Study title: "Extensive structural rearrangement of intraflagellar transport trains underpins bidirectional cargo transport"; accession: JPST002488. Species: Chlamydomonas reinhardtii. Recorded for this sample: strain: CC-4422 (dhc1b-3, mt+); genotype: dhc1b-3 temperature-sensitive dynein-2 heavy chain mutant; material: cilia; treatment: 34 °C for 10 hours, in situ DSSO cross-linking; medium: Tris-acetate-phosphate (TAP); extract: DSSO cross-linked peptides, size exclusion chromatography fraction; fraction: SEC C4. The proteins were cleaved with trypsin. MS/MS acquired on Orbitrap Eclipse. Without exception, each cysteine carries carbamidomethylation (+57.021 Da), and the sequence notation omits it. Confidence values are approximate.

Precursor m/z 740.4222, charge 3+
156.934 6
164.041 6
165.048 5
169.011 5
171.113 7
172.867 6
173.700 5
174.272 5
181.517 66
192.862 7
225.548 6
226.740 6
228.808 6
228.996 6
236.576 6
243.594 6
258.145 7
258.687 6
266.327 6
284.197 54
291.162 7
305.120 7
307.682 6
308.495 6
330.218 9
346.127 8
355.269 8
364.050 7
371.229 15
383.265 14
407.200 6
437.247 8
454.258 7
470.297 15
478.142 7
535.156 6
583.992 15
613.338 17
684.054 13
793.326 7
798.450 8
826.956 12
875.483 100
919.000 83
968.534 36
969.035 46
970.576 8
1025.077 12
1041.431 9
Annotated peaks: 798.450 -> y15++; 826.956 -> y16++; 875.483 -> y17++; 919.000 -> y18++; 968.534 -> y19++; 1025.077 -> y20++; 171.113 -> b2+; 284.197 -> b3+; 383.265 -> b4+; 470.297 -> b5+; 355.269 -> a4+; 258.145 -> SGI internal; 371.229 -> GISL internal; 969.035 -> y19++ iso1
First choice: GILVSPGPGRPIDSGISLQTVR
Certainty: 90%
Modified residues: none
Theoretical neutral mass: 2218.2434 Da
Precursor error: +0.6 ppm
Explained intensity: 57%
Bonds covered: 6 of 21
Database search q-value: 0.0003
Order taken from the database: G1-I2, P8-R22